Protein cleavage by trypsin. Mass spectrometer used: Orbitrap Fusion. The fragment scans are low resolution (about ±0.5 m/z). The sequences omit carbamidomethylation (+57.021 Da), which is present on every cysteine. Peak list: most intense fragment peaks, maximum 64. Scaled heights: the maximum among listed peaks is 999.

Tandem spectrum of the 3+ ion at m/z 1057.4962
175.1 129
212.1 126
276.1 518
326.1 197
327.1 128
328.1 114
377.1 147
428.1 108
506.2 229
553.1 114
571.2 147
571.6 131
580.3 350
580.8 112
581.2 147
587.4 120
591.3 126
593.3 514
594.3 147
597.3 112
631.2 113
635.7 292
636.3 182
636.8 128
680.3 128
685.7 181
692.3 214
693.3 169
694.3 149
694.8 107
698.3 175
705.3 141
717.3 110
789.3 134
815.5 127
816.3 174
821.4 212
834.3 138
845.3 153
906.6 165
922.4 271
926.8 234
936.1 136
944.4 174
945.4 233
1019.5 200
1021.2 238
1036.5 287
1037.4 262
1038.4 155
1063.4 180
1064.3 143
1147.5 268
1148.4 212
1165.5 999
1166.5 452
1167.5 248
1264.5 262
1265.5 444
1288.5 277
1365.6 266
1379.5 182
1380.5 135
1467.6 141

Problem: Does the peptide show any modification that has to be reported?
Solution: Modifications to report: none.

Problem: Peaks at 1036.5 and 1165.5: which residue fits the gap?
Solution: Here the gap is 129.0, a match for glutamate (E) with its residue mass of 129.0.

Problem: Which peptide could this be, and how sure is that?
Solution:
1. VPETSTTVENTEVSETTTVENTEVSETTR | 99%

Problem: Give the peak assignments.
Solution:
y(1): 175.1
y(2): 276.1
b(3): 326.1
y(3): 377.1
y(4): 506.2
b(11)²⁺: 580.3
y(5): 593.3
y(5) 13C: 594.3
b(6)-H2O: 597.3
y(6): 692.3
b(7)-H2O: 698.3
b(8): 815.5
y(7): 821.4
y(8): 922.4
b(9): 944.4
y(9): 1036.5
y(10)-H2O: 1147.5
y(10)-H2O 13C: 1148.4
y(10): 1165.5
y(10) 13C: 1166.5
y(11): 1264.5
b(12): 1288.5
y(12): 1365.6